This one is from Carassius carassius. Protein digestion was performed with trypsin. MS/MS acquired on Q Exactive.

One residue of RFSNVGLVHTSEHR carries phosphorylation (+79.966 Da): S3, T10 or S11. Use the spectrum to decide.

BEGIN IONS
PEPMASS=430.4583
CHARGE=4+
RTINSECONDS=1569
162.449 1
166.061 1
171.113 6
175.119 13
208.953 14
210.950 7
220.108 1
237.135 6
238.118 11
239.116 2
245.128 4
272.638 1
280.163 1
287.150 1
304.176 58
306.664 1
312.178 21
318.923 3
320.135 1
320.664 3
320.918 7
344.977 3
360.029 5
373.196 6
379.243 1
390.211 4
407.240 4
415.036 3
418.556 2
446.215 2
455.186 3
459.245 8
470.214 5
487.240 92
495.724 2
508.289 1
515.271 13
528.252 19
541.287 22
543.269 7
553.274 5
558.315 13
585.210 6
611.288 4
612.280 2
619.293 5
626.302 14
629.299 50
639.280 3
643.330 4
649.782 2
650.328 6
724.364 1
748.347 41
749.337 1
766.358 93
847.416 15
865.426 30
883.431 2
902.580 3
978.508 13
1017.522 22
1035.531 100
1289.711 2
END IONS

RFS[+79.9663]NVGLVHTSEHR, modified at S3. y5 at 629.299, y6 at 766.358 and y9 at 1035.531 will fit S3 but will not fit T10. The modification must be on S3, not on S11, to fit y5 at 629.299, y6 at 766.358 and y9 at 1035.531.

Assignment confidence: 0.99
Interpreted peaks:
171.113 int GL
175.119 y1
237.135 int VH
239.116 int HT
287.150 b2-NH3
304.176 b2
312.178 y2
373.196 b3-H3PO4
407.240 int GLVH
455.186 int HTSE
487.240 b4-H3PO4
528.252 y4
611.288 y5-H2O
629.299 y5
643.330 b6-H3PO4
748.347 y6-H2O
749.337 y6-NH3
766.358 y6
847.416 y7-H2O
865.426 y7
978.508 y8
1017.522 y9-H2O
1035.531 y9